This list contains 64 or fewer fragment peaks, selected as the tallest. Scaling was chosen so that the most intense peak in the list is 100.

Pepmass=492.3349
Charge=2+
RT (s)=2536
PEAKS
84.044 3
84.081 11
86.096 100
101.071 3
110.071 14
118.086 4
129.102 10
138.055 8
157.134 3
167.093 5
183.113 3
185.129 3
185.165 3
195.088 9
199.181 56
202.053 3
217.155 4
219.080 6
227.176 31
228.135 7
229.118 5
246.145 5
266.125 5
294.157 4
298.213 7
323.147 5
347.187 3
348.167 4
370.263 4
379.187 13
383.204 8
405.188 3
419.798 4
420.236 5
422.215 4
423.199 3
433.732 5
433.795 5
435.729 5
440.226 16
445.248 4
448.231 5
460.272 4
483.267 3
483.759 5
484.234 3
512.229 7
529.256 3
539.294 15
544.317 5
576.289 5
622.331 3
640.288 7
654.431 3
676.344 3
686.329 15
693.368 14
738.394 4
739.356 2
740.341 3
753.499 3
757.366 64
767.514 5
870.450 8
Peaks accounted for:
84.044	Imm-Q-NH3
84.081	Imm-K-NH3
86.096	Imm-L/I
101.071	Imm-Q
118.086	y1
217.155	y2
433.795	b8^2+
654.431	b6
767.514	b7
What it could be:
* KQGKVIIVV - 0.30
* something else - 0.70
Likely also present: LLAM(ox)VGHQV, charge 2, m/z 492.27; its peaks: b2 227.176, y2 246.145, b3 298.213, y3 383.204, y4 440.226, b4 445.248, y5 539.294, b5 544.317, y6 686.329, b7 738.394, y7 757.366, y8 870.450

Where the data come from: The origin of the sample is Homo sapiens. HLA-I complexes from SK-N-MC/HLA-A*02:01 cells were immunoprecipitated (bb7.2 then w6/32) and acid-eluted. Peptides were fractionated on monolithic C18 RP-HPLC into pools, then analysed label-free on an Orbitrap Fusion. Recorded for this sample: run type: fraction series; strain: SK-N-MC expressing HLA-A*02:01; material: cells; health: Ewing sarcoma; treatment: interferon gamma; dose: 100 IU/mL; time: 24 h; extract: HLA class I peptides (bb7.2 immunoprecipitation); fraction: 9. No enzymatic digestion preceded the measurement of these peptides. The peptide ions were fragmented by HCD; the mass spectrometer was Orbitrap Fusion.